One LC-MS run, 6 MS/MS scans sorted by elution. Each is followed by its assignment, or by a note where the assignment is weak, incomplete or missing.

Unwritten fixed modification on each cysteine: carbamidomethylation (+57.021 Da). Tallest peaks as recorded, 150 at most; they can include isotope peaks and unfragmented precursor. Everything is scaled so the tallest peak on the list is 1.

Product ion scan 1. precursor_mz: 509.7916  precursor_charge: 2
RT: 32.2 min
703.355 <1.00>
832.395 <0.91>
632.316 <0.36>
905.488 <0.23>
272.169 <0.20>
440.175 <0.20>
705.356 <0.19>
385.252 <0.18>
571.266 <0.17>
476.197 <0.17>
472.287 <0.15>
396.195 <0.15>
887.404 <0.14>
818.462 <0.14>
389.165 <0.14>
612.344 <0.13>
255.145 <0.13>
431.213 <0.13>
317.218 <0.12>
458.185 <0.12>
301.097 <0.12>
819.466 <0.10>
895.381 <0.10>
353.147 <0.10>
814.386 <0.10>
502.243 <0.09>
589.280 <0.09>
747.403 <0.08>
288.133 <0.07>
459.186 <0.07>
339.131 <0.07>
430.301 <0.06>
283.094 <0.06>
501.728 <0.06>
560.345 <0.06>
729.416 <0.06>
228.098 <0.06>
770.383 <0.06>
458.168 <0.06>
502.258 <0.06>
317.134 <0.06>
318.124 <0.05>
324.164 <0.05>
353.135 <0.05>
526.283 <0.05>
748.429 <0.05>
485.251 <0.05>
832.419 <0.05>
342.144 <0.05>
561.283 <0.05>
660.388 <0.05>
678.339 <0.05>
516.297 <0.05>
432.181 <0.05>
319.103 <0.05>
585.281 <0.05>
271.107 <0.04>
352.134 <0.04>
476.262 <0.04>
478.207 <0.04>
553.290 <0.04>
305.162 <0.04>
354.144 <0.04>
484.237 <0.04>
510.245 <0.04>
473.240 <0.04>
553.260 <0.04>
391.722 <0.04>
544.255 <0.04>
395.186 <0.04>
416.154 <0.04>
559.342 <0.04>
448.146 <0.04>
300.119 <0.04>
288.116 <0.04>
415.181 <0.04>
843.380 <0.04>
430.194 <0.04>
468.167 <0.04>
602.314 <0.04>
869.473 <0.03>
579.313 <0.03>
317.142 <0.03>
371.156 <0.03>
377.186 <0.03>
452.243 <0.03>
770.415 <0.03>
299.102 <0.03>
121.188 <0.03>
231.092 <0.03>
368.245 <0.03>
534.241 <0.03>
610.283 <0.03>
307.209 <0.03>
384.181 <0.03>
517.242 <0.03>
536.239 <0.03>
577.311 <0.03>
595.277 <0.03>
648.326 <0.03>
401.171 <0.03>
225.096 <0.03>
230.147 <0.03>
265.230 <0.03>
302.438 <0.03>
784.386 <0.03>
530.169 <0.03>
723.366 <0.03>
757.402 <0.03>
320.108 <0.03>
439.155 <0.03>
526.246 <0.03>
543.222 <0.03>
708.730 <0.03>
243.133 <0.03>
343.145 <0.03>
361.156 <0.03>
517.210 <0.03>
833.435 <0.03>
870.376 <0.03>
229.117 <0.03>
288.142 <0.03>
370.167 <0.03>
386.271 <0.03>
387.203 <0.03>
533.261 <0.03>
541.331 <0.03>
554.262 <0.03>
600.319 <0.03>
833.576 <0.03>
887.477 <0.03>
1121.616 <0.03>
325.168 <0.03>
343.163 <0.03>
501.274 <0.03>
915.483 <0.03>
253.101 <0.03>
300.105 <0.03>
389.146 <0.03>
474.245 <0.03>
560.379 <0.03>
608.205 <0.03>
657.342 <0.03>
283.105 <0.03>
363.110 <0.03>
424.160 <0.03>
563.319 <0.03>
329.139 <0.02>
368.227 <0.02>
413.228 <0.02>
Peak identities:
y3 +IGK: 317.218
y4 +I: 430.301
y5 +E: 559.342
y6 +T: 660.388
y8 +AS: 818.462
y9 +S: 905.488
b6: 589.280
y5-18: 541.331
y7-18: 729.416
y9-18: 887.477
b6-18: 571.266
a6: 561.283
precursor-17^2+: 501.274
y8 13C: 819.466
Leading candidate: ISASTEIIGK
Confidence: 70%
Other candidates: ISASTEILGK (prob. 20%)
I/L variants: identical fragment masses.
Observed mass: 1017.569 Da

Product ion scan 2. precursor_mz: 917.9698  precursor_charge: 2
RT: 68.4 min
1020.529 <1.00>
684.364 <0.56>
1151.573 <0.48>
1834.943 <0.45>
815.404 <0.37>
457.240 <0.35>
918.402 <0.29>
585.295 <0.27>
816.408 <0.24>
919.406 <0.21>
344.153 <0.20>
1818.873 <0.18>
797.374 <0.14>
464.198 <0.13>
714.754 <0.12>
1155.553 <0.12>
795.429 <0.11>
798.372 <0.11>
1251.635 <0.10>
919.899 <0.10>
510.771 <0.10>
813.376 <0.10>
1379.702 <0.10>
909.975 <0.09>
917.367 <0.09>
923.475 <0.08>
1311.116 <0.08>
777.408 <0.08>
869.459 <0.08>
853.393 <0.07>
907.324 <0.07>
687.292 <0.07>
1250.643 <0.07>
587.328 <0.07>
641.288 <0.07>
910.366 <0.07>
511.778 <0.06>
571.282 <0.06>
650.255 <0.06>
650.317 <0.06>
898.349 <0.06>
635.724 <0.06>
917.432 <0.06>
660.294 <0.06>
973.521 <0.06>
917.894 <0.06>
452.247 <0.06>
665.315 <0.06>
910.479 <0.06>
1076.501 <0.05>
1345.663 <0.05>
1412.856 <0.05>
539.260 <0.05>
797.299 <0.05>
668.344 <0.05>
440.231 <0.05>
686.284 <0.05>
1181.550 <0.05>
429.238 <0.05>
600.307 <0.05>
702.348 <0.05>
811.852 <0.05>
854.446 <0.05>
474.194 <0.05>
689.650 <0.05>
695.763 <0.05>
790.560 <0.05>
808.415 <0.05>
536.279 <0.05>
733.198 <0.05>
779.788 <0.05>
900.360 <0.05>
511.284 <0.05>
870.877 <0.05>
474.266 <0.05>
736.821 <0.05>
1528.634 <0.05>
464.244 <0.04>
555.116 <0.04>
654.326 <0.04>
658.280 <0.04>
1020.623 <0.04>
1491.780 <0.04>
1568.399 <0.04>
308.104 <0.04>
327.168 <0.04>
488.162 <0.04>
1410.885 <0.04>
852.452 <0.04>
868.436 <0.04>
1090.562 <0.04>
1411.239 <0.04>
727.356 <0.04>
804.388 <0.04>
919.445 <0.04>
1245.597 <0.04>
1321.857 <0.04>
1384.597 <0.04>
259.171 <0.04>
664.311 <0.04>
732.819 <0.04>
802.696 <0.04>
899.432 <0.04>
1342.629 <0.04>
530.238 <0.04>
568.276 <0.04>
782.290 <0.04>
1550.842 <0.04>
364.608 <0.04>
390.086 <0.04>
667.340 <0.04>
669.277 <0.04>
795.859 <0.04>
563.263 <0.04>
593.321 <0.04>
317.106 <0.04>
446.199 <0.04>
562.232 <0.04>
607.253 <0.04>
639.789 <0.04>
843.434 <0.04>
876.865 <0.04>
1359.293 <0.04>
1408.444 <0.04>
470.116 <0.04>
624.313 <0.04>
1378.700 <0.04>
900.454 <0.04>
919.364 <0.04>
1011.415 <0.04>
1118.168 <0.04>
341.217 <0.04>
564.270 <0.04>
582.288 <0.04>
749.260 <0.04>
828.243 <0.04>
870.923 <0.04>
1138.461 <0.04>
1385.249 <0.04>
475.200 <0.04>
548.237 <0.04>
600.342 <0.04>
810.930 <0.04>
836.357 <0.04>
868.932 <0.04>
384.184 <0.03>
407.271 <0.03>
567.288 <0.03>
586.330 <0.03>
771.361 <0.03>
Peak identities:
y3 +LFK: 407.271
y7: 795.429
y8 +G: 852.452
y9 +A: 923.475
y10 +P: 1020.529
y10^2+: 510.771
y11 +M: 1151.573
y12 +V: 1250.643
y13 +Q: 1378.700
y14 +I: 1491.780
b3 +NTQ: 344.153
b4 +I: 457.240
b5 +Q: 585.295
b6 +V: 684.364
b7 +M: 815.404
y7-18: 777.408
b5-18: 567.288
b5-17: 568.276
b6-17: 667.340
internal-IQV: 341.217
b7 13C: 816.408
Leading candidate: NTQIQVMPAGGETTLFK
Confidence: 99%
Other candidates: none
PTMs: none | Monoisotopic mass: 1833.9295 Da | Intensity explained: 36% | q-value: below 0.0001 | Observed mass: 1833.925 Da

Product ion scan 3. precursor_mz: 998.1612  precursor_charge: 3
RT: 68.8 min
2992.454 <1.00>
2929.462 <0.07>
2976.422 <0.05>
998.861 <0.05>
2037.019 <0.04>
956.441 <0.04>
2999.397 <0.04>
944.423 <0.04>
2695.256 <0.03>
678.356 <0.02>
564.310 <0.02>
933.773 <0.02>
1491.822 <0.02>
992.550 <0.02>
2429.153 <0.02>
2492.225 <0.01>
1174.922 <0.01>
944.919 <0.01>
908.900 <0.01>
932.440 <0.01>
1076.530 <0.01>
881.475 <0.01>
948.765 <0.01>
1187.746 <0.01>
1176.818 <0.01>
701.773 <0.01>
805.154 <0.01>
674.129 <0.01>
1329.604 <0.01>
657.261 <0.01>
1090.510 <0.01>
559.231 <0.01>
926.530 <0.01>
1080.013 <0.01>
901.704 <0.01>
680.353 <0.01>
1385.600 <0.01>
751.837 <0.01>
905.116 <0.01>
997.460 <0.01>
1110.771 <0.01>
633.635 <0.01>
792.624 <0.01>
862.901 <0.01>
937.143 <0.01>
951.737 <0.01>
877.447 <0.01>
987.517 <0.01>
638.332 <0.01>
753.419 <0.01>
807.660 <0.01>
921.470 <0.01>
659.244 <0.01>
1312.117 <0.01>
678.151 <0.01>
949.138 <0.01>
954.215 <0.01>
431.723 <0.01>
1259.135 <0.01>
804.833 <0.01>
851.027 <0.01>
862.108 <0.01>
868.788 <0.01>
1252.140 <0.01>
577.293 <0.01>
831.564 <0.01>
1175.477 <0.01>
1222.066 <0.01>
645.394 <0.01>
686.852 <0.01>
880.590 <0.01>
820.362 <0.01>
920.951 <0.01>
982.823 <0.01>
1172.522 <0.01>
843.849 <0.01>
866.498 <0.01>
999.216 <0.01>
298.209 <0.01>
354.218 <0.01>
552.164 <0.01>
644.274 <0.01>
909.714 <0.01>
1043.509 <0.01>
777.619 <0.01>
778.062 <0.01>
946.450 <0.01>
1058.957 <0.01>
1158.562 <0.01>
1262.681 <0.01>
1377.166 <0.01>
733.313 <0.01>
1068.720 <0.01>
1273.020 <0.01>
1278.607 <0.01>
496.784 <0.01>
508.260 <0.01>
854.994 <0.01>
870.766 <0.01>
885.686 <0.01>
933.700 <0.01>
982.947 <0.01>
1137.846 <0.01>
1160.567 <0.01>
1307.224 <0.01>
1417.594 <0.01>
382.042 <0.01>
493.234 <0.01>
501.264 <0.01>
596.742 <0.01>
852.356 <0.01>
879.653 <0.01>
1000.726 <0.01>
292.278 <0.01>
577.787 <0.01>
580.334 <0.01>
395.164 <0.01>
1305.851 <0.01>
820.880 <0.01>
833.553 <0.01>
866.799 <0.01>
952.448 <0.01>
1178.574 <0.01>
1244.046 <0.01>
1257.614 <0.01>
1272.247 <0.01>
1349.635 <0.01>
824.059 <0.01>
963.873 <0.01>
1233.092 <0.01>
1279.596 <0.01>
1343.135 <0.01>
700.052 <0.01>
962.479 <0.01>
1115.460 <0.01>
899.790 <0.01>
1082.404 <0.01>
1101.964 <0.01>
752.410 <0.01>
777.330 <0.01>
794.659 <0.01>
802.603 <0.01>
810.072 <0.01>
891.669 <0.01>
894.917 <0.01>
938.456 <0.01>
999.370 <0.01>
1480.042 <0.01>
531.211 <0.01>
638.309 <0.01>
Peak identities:
y4: 501.264
y5 +H: 638.332
y8 +LQL: 992.550
y8^2+: 496.784
y13: 1491.822
y15^2+ +M[Oxidation]D: 877.447
y16^2+ +S: 920.951
y18 +PV: 2037.019
y19^2+ +D: 1076.530
y21 +NY: 2429.153
y23 +HE: 2695.256
b3 +VVV: 298.209
b5 +HE: 564.310
b6 +N: 678.356
b8 +YD: 956.441
b15^2+: 852.356
b16^2+ +L: 908.900
b17^2+ +A: 944.423
b22: 2492.225
y7-17^2+: 431.723
y10-17^2+: 580.334
b15-17^2+: 843.849
precursor: 2992.454
b17^2+ 13C: 944.919
Leading candidate: VVVHENYDPVSM[Oxidation]DSDLALLQLHEQPK
Confidence: 90%
Other candidates: none
PTMs: oxidation on M12 | Monoisotopic mass: 2991.4648 Da | Intensity explained: 53% | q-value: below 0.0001 | Protein match: Coagulation factor VIIi (f7i, A0A6P6NS66) | Observed mass: 2991.462 Da

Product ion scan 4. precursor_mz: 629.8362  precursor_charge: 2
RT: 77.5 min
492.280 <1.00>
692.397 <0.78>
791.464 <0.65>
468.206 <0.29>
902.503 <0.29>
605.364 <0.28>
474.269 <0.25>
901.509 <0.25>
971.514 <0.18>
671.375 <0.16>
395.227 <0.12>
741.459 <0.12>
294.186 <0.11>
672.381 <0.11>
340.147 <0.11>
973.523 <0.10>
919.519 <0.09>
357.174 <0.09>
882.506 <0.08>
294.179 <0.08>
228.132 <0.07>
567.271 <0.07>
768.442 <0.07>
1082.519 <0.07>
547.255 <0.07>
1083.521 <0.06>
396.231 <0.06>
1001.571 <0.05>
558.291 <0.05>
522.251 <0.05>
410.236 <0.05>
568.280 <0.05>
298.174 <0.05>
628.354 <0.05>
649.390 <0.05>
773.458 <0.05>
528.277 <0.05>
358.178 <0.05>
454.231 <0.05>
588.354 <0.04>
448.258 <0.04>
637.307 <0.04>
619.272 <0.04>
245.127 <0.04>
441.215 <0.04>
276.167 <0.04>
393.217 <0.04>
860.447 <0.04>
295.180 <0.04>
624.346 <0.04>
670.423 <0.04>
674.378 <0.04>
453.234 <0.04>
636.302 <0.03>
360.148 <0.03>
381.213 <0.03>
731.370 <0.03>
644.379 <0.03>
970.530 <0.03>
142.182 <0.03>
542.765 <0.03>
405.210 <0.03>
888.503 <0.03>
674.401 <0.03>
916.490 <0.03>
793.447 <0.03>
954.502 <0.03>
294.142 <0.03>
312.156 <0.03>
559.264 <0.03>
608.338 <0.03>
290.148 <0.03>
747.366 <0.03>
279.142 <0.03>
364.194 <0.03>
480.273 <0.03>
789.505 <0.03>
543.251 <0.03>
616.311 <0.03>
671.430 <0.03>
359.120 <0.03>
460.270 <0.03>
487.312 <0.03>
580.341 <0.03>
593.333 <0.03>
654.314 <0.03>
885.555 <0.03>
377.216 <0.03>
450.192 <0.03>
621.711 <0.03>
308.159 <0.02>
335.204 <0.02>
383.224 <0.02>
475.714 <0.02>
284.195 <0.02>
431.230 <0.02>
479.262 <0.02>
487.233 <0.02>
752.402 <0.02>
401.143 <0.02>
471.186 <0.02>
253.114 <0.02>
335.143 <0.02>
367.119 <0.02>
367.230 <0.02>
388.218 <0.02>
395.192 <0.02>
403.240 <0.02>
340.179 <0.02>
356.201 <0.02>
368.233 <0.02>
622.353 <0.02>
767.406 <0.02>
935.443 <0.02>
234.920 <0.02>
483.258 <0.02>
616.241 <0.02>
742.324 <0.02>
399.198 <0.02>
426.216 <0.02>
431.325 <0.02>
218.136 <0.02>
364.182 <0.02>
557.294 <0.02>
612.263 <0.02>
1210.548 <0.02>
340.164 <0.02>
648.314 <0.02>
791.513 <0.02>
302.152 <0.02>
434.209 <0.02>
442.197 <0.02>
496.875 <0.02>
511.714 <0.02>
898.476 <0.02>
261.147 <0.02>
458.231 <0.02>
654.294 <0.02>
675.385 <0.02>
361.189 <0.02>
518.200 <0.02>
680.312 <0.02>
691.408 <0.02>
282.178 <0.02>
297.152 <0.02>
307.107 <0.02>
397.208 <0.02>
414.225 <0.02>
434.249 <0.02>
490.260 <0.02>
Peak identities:
y2 +FK: 294.179
y3 +T: 395.227
y4 +P: 492.280
y5 +L: 605.364
y6 +S: 692.397
y7 +V: 791.464
y8 +Q: 919.519
y8^2+: 460.270
b3 +[Gln->pyro-Glu]-QEV: 340.147
b4 +Q: 468.206
b5 +V: 567.271
b6 +S: 654.314
y3-18: 377.216
y4-18: 474.269
y6-18: 674.378
y7-18: 773.458
y8-18: 901.509
y8-17: 902.503
y9-17: 1001.571
b4-18: 450.192
b6-18: 636.302
a3: 312.156
internal-VQ: 228.132
internal-SLP: 298.174
internal-EVQ: 357.174
y2 13C: 295.180
internal-EVQ 13C: 358.178
y3 13C: 396.231
y6-18 13C: 675.385
Leading candidate: [Gln->pyro-Glu]-QEVQVSLPTFK
Confidence: 99%
Other candidates: none
PTMs: cyclisation to pyroglutamate on the N-terminus | Monoisotopic mass: 1257.6605 Da | Intensity explained: 54% | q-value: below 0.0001 | Protein match: Leukocyte elastase inhibitor (LOC113059458, A0A6P6LGR1) | Observed mass: 1257.658 Da

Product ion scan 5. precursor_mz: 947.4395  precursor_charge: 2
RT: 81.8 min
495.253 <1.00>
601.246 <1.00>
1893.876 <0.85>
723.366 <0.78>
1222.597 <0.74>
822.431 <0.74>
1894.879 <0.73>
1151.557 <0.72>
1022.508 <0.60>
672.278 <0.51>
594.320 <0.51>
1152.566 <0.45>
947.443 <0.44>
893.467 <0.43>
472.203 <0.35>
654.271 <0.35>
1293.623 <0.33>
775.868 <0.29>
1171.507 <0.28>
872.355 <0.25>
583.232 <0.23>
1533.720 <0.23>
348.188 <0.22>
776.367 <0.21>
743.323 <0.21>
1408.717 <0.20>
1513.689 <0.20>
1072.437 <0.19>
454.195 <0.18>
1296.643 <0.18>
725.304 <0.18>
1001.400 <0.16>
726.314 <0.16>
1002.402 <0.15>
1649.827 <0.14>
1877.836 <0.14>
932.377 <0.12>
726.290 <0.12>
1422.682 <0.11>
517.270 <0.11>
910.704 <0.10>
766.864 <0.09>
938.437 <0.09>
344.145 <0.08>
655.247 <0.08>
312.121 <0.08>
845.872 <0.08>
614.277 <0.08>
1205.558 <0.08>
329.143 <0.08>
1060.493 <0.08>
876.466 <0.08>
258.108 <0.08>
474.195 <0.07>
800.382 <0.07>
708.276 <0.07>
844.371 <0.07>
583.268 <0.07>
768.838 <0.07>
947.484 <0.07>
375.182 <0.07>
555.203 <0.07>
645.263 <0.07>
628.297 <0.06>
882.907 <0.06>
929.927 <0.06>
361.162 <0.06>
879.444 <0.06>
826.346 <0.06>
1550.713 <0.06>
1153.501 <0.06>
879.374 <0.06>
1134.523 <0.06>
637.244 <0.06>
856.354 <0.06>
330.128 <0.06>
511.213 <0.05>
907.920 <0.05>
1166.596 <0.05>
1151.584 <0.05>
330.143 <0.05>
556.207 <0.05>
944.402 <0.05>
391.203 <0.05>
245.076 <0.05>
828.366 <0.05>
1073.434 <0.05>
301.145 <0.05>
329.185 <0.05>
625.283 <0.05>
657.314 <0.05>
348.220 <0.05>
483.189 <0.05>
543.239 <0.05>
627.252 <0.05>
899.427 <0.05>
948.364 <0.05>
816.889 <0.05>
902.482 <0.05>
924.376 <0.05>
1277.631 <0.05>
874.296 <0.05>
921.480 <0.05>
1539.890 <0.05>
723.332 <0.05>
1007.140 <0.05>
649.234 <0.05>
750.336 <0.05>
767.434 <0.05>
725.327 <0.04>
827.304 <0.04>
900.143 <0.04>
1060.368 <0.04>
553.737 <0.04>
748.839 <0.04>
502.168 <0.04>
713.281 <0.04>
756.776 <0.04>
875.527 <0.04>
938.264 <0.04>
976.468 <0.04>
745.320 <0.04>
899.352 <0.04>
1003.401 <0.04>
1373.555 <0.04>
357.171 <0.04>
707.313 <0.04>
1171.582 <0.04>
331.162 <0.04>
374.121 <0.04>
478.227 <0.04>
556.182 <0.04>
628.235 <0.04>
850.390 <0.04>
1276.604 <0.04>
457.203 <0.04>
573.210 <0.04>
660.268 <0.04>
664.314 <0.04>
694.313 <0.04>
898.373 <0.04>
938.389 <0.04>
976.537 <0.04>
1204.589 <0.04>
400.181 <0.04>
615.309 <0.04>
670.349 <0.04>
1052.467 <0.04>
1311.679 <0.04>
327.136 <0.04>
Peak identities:
y3 +NSK: 348.188
y4 +F: 495.253
y5 +V: 594.320
y6 +E: 723.366
y7 +V: 822.431
y8 +A: 893.467
y9 +E: 1022.508
y10 +E: 1151.557
y11 +A: 1222.597
y12 +A: 1293.623
y13 +E: 1422.682
y14 +Q: 1550.713
y14^2+: 775.868
y16^2+ +DV: 882.907
b2 +ED: 245.076
b3 +V: 344.145
b4 +Q: 472.203
b5 +E: 601.246
b6 +A: 672.278
b7 +A: 743.323
b8 +E: 872.355
b9 +E: 1001.400
b10 +A: 1072.437
b11 +V: 1171.507
y3-17: 331.162
y4-17: 478.227
y10-17: 1134.523
y11-18: 1204.589
y11-17: 1205.558
y12-17: 1276.604
y14-17: 1533.720
y14-18^2+: 766.864
y15-17^2+: 816.889
b4-18: 454.195
b5-18: 583.232
b6-18: 654.271
b6-17: 655.247
b7-18: 725.304
b7-17: 726.290
b11-18: 1153.501
precursor-18^2+: 938.437
precursor: 1893.876
internal-QE: 258.108
internal-QEA: 329.143
internal-AEE: 330.128
internal-QEAA: 400.181
y14^2+ 13C: 776.367
b9 13C: 1002.402
b9 13C2: 1003.401
b10 13C: 1073.434
y10 13C: 1152.566
precursor 13C: 1894.879
Leading candidate: EDVQEAAEEAVEVFNSK
Confidence: 99%
Other candidates: none
PTMs: none | Monoisotopic mass: 1892.8640 Da | Intensity explained: 69% | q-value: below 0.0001 | Protein match: L-cystatin-like (LOC113054032, A0A6P6KS32) | Observed mass: 1892.864 Da

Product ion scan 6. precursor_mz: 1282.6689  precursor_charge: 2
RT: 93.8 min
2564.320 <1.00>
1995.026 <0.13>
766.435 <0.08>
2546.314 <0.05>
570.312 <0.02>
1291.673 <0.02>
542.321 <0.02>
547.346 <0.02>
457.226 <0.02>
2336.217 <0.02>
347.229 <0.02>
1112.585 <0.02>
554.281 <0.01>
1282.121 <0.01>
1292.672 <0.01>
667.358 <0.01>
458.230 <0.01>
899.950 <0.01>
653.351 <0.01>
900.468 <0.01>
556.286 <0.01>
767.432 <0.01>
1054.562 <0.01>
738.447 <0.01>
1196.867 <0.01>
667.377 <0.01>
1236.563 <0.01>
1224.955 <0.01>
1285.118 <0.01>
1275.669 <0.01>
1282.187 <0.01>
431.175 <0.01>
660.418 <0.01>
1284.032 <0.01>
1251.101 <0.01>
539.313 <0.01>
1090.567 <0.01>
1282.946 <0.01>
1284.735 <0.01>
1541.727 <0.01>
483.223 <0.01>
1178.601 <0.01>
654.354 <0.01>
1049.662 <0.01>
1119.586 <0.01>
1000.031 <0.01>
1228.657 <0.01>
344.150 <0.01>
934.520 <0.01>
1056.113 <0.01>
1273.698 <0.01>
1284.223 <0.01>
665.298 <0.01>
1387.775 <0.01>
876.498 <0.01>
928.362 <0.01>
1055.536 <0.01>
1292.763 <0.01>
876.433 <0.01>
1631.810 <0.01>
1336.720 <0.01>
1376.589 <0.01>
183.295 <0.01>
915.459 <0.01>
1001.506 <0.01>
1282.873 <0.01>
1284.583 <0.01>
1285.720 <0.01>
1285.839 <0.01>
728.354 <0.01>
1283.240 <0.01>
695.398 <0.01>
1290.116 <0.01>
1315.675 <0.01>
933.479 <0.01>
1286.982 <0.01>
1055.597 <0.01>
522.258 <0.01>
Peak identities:
y3 +SLK: 347.229
y5 +SL: 547.346
y8 +SEI: 876.498
y11 +GAD: 1119.586
y18^2+: 899.950
y20 +PV: 1995.026
y21^2+ +I: 1054.562
y23 +ID: 2336.217
b4: 457.226
b5 +I: 570.312
b6 +P: 667.358
b7 +V: 766.435
b9 +PA: 934.520
b11 +DE: 1178.601
b12 +I: 1291.673
a5: 542.321
precursor: 2564.320
b4 13C: 458.230
b7 13C: 767.432
b12 13C: 1292.672
Leading candidate: IDIDIPVPADEIPGGADSEISLSLK
Confidence: 90%
Other candidates: none
PTMs: none | Monoisotopic mass: 2563.3269 Da | Intensity explained: 79% | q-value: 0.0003 | Protein match: Complement C4 (c4, A0A6P6LD37) | Observed mass: 2563.323 Da

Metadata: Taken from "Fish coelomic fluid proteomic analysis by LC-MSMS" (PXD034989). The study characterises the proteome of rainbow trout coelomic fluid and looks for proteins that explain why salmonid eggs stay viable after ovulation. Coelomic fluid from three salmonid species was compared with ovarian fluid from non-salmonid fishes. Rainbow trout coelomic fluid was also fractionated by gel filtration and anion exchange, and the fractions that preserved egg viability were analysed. The digestion used trypsin. MS/MS acquired on timsTOF Pro.